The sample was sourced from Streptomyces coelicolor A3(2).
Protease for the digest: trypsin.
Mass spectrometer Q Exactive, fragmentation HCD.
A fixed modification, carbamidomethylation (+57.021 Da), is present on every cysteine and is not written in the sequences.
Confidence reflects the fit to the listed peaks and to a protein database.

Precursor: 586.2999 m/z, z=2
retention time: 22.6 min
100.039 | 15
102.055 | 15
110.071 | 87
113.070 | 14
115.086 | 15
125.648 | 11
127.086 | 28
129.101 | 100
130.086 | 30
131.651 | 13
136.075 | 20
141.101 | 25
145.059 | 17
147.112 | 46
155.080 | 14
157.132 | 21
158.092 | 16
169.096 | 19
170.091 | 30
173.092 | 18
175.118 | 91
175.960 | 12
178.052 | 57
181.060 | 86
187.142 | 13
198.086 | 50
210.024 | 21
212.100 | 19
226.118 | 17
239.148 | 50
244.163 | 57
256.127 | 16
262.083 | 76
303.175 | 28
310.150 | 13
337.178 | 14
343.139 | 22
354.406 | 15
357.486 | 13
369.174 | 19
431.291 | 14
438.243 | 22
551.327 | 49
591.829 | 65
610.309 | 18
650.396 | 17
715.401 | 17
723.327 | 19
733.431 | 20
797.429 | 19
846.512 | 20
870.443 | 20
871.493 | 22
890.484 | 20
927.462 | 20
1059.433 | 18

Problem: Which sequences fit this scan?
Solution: {"NM(+15.99)IM(+15.99)VLGPHK": "very strong"}

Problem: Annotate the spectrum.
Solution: {"110.071": "immonium H", "129.101": "y1-H2O", "130.086": "y1-NH3", "147.112": "y1", "198.086": "b2-CH4SO", "262.083": "b2", "438.243": "y4", "551.327": "y5", "650.396": "y6", "733.431": "y7-CH4SO", "797.429": "y7", "846.512": "y8-CH4SO"}

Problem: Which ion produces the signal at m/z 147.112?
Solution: m/z 147.112 represents y1, namely the last residue (K), charge 1+.

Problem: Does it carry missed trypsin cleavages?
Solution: None were missed.

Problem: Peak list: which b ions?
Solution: b2.

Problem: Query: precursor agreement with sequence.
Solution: Compared with the calculated m/z (586.3017), the error amounts to -3.1 ppm.